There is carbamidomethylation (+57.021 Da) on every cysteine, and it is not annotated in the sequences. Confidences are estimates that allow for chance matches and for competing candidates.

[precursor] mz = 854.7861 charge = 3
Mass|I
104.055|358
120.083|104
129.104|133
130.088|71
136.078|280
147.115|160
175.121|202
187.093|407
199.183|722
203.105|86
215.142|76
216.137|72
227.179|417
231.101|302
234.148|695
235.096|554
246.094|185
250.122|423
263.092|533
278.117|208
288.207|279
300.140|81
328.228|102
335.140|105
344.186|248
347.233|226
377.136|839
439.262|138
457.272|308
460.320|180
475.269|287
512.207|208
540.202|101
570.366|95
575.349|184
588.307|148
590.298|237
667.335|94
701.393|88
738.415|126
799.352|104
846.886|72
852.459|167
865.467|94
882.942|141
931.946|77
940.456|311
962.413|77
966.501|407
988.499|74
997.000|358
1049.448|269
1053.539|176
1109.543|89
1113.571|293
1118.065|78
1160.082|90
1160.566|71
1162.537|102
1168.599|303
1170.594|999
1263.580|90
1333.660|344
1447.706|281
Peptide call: IITEIIDNNLQSVEDFKN(deam)GKDR
Match probability: 99%
Mods: deamidation on N18 | Formula: C110H180N30O40 | Calculated monoisotopic mass: 2561.2973 Da | Intensity explained: 30% | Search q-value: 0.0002 | Organism: Brochothrix thermosphacta | Measured neutral mass: 2561.336 Da | Order not fixed by the main ion series: N8-V13, E14-D15, F16-K17, G19-D21
Peak identities:
120.083,imm F
175.121,y1+
199.183,a2+
227.179,b2+
328.228,b3+
344.186,internal ITE
439.262,b4-H2O+
457.272,b4+
475.269,y4+
590.298,y5+
865.467,y7+
882.942,y15++
931.946,y16-NH3++
940.456,y16++
997.000,y17++
1053.539,y18++
1109.543,y9+
1118.065,y19++
1160.082,y20-NH3++
1168.599,y20++

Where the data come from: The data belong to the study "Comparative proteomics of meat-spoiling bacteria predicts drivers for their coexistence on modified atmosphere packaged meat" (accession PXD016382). Recorded for this sample: material: bacterial cells; medium: meat simulation medium; time: exponential growth phase. Cleavage enzyme: trypsin. Data were collected with HCD fragmentation on Q Exactive HF-X.